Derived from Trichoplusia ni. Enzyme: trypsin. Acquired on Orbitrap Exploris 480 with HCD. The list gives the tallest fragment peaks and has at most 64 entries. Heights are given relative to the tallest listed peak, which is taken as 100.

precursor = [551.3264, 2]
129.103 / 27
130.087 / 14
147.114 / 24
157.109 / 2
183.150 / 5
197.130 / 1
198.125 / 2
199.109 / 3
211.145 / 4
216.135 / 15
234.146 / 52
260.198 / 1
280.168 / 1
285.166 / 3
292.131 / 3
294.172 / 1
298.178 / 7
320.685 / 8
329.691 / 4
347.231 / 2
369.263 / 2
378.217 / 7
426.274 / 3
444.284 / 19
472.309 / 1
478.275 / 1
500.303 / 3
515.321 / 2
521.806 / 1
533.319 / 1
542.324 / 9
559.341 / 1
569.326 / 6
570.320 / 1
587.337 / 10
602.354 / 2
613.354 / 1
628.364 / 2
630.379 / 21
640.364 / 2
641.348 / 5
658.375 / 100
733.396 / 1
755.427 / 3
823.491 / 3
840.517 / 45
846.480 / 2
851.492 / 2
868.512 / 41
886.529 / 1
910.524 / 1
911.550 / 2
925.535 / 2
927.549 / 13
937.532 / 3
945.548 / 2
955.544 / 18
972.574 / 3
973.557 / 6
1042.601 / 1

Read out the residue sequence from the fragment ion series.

A precursor at m/z 551.3264 with charge 2+ means a neutral mass of 1100.638 Da.

Start at 19.018 (water plus a proton) and follow the y series from the C-terminus:
y1 147.114: +128.096 = K
y2 234.146: +87.032 = S
y3 347.231: +113.085 = L/I
y4 444.284: +97.053 = P
y5 515.321: +71.037 = A
y6 602.354: +87.033 = S
y7 733.396: +131.042 = M
y8 846.480: +113.084 = L/I
y9 945.548: +99.068 = V
Beyond the last y ion, up to the whole peptide (MH+): 156.10 = R

b series, read from the N-terminus, starting from a proton (1.007):
b? 369.263: +368.256 = a stretch that the mass alone does not identify
b? 500.303: +131.040 = M
b? 587.337: +87.034 = S
b? 658.375: +71.038 = A
b? 755.427: +97.052 = P
b? 868.512: +113.085 = L/I
b? 955.544: +87.032 = S
From the last b ion up to MH+ less water: 128.09 = K

Result: RVLMSAPLSK, 1100.638 Da (calculated). The steps do not tell L from I, so the letters chosen there are not shown by the ladders.

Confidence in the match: 99%
Interpreted peaks: 658.375 b6 | 234.146 y2 | 840.517 a8 | 868.512 b8 | 129.103 y1-H2O | 147.114 y1 | 630.379 a6 | 444.284 y4 | 955.544 b9 | 216.135 y2-H2O | 130.087 y1-NH3 | 927.549 a9 | 587.337 b5 | 542.324 parent-H2O²⁺ | 320.685 b6-H2O²⁺ | 298.178 PLS internal | 378.217 b7²⁺ | 569.326 b5-H2O | 183.150 PL-CO internal | 641.348 b6-NH3 | 211.145 PL internal | 329.691 b6²⁺ | 937.532 b9-H2O | 755.427 b7 | 426.274 y4-H2O | 285.166 b5-H2O²⁺ | 500.303 b4 | 347.231 y3 | 640.364 b6-H2O | 369.263 b3 | 851.492 b8-NH3 | 945.548 y9 | 602.354 y6 | 846.480 y8 | 515.321 y5 | 280.168 PLS-H2O internal | 733.396 y7 | 559.341 a5 | 472.309 a4 | 478.275 b9²⁺ | 294.172 b5²⁺